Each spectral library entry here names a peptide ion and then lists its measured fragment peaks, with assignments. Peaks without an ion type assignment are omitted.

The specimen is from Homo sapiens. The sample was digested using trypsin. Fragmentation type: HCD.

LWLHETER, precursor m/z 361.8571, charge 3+
102.06,45 = Imm-E;
110.07,527 = Imm-H;
112.09,36 = Imm-R-NH3;
158.09,36 = y1-NH3;
159.09,323 = Imm-W;
175.12,320 = y1;
223.15,140 = int. LH-CO;
249.10,104 = int. HE-H2O;
251.15,301 = int. LH;
267.11,84 = int. HE;
272.18,358 = a2;
300.17,57 = b2;
304.16,37 = y2;
327.15,42 = y5-H2O(2+);
336.16,999 = y5(2+);
383.70,24 = y6-H2O(2+);
392.70,195 = y6(2+);
405.21,219 = y3;
437.23,65 = int. WLH;
477.23,258 = y7-NH3(2+);
485.74,75 = y7(2+);
516.24,89 = y4-H2O;
534.25,534 = y4;
654.29,31 = y5-NH3;
671.31,528 = y5;
784.40,126 = y6
Match confidence: confident, 99%

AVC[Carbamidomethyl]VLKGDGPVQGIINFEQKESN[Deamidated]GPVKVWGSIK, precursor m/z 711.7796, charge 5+
101.07,165 = Imm-Q;
120.08,209 = Imm-F;
129.10,410 = y1-H2O;
130.09,110 = y1-NH3;
133.04,300 = Imm-C(cam);
143.12,999 = a2;
147.11,166 = y1;
171.11,392 = b2;
299.17,111 = int. QGI;
331.14,270 = b3;
373.19,68 = int. C[Carbamidomethyl]VL;
404.25,66 = y4;
430.21,105 = b4;
507.31,87 = y9(2+);
535.82,359 = y10(2+);
543.30,70 = b5;
590.33,178 = y5;
636.85,79 = y12(2+);
683.35,161 = y18(3+);
689.40,138 = y6;
701.37,73 = y13(2+);
721.05,142 = y19(3+);
721.38,276 = y19(3+)+i;
777.75,325 = y21(3+);
817.50,91 = y7;
820.44,134 = y22(3+);
893.97,103 = y16(2+);
894.48,137 = y16(2+)+i;
900.46,250 = b9;
967.50,117 = y17(2+);
980.49,68 = b10-NH3;
1016.02,83 = y18-NH3(2+);
1024.53,261 = y18(2+);
1070.64,261 = y10;
1081.07,172 = y19(2+);
1096.58,81 = b11;
1166.12,111 = y21(2+);
1166.62,184 = y21(2+)+i;
1272.69,69 = y12
Match confidence: confident, 99%

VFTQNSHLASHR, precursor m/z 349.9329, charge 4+
101.07,60 = Imm-Q;
110.07,138 = Imm-H;
112.09,39 = Imm-R-NH3;
120.08,999 = Imm-F;
158.09,22 = y1-NH3;
175.12,247 = y1;
219.15,198 = a2;
247.14,20 = b2;
360.70,71 = y6(2+);
399.21,130 = y3;
404.21,43 = y7(2+);
461.24,167 = y8(2+);
470.25,261 = y4;
516.26,141 = y9-H2O(2+);
516.75,259 = y9-NH3(2+);
525.27,114 = y9(2+);
566.78,20 = y10-H2O(2+);
575.79,163 = y10(2+);
583.33,231 = y5;
720.39,57 = y6;
807.42,51 = y7;
921.46,60 = y8
Match confidence: confident, 99%

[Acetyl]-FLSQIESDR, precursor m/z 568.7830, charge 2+
158.09,41 = y1-NH3;
162.09,999 = a1;
173.13,15 = int. LS-CO;
175.12,273 = y1;
183.11,12 = int. LS-H2O;
201.12,31 = int. LS;
214.15,11 = int. QI-CO;
215.14,19 = int. IE-CO;
216.10,126 = int. SQ;
225.12,13 = int. IE-H2O;
242.15,18 = int. QI;
243.13,25 = int. IE;
273.12,24 = y2-NH3;
275.18,340 = a2;
285.16,35 = b2-H2O;
290.15,24 = y2;
303.17,71 = b2;
311.17,16 = int. LSQ-H2O;
329.18,33 = int. LSQ;
360.15,39 = y3-NH3;
377.18,100 = y3;
390.20,11 = b3;
458.23,16 = int. SQIE;
488.21,18 = y4-H2O;
489.19,25 = y4-NH3;
506.22,146 = y4;
602.28,14 = y5-NH3;
619.30,183 = y5;
729.35,16 = y6-H2O;
730.34,70 = y6-NH3;
747.36,106 = y6;
816.38,37 = y7-H2O;
817.37,30 = y7-NH3;
834.40,798 = y7;
929.47,18 = y8-H2O;
947.48,140 = y8
Match confidence: confident, 99%

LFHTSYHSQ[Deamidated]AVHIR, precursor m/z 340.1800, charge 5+
110.07,999 = Imm-H;
120.08,489 = Imm-F;
136.08,226 = Imm-Y;
158.09,26 = y1-NH3;
161.09,48 = int. TS-CO;
171.08,34 = int. TS-H2O;
175.12,295 = y1;
189.09,132 = int. TS;
213.13,303 = y3(2+);
217.08,123 = int. SQ[Deamidated];
225.10,33 = int. HS;
239.11,48 = int. HT;
257.14,135 = int. FH-CO;
262.67,50 = y4(2+);
271.18,32 = y2-NH3;
285.13,435 = int. FH;
288.12,92 = int. SQ[Deamidated]A;
288.20,564 = y2;
298.19,102 = y5(2+);
301.13,71 = int. YH;
316.84,145 = y8(3+);
371.19,54 = y9(3+);
386.18,37 = int. FHT;
400.20,65 = y10(3+);
406.22,238 = y7(2+);
408.23,32 = y3-NH3;
425.26,559 = y3;
433.89,183 = y11(3+);
465.75,123 = y8-H2O(2+);
474.75,190 = y8(2+);
479.57,123 = y12(3+);
489.21,69 = int. HTSY;
524.33,173 = y4;
547.28,27 = y9-H2O(2+);
547.78,30 = y9-NH3(2+);
556.29,50 = y9(2+);
566.29,81 = precursor(3+);
591.28,26 = y10-NH3(2+);
595.37,308 = y5;
599.80,54 = y10(2+);
650.32,26 = y11(2+);
650.82,27 = y11(2+)+i;
724.41,110 = y6;
811.44,204 = y7
Match confidence: fairly confident, 90%